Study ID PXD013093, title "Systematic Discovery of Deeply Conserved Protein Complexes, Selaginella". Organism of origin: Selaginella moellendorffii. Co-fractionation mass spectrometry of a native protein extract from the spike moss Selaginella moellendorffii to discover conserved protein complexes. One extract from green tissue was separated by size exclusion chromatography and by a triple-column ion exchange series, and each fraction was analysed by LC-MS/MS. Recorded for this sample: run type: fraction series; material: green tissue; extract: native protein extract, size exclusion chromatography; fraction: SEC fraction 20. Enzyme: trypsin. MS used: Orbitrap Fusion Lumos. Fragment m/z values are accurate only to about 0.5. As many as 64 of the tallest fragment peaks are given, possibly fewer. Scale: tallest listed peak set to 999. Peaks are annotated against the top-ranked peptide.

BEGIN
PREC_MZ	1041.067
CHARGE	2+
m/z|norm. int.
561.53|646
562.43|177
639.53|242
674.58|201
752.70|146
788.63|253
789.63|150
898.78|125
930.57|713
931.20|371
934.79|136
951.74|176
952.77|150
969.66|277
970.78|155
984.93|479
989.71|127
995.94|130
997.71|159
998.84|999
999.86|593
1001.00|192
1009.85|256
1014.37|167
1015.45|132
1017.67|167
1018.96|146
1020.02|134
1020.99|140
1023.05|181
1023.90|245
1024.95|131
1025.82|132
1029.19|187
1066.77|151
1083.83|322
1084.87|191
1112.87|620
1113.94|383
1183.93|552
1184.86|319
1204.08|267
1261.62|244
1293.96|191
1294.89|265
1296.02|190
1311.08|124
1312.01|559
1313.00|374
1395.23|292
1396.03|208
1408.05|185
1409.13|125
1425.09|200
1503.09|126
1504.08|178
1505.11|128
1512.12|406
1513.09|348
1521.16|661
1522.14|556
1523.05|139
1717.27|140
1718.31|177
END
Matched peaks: y5 561.53 | y6 +L 674.58 | y7 +N 788.63 | y9 +PI 998.84 | y10 +N 1112.87 | y11 +A 1183.93 | y12 +Q 1312.01 | y13 +I 1425.09 | y14 +S 1512.12 | b8 898.78 | b9 +A 969.66 | b10 +N 1083.83 | b12 +PI 1293.96 | b14 +NL 1521.16 | b16 +PV 1717.27 | y12-NH3 1294.89 | b6-H2O 639.53 | b7-H2O 752.70 | b9-H2O 951.74 | b10-NH3 1066.77 | b14-H2O 1503.09 | b14-NH3 1504.08 | b13 or y13-NH3 1408.05 | y5 M+1 562.43 | y7 M+1 789.63 | b9 M+1 970.78 | y9 M+1 999.86 | b10 M+1 1084.87 | y10 M+1 1113.94 | y11 M+1 1184.86 | y12-NH3 M+1 1296.02 | y12 M+1 1313.00 | b14-NH3 M+1 1505.11 | y14 M+1 1513.09 | b14 M+1 1522.14 | b16 M+1 1718.31
Peptide: WAQALSIQANPINLPVAM[Oxidation]K
Est. probability: 99%
PTMs: oxidation on M18
Intensity explained: 66%
Precursor neutral mass: 2080.119 Da